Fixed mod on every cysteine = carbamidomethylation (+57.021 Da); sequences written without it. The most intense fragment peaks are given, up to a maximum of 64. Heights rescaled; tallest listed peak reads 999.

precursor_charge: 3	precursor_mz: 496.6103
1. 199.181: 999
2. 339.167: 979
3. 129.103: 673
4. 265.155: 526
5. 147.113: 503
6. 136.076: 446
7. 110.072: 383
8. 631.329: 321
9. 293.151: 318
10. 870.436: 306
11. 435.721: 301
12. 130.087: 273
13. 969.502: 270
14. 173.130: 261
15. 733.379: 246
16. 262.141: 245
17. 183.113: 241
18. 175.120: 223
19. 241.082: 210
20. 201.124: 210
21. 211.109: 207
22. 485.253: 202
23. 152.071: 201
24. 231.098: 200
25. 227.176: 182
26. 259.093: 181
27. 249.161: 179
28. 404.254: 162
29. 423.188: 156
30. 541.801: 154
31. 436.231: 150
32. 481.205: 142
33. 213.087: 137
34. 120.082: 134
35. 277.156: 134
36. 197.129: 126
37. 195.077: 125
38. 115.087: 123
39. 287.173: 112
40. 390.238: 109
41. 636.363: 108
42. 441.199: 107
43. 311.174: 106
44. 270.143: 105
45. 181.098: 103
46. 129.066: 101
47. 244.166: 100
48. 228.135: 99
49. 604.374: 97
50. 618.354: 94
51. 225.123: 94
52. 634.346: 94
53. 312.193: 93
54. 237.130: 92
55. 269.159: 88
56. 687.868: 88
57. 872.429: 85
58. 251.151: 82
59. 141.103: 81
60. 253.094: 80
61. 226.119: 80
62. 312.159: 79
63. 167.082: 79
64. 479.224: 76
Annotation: no ion series assigned
Shortlist: unassigned
Neutral mass: 1486.809 Da

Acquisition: The sample originates from Homo sapiens. The proteins were cleaved with trypsin. Spectra were recorded on Q Exactive using HCD fragmentation.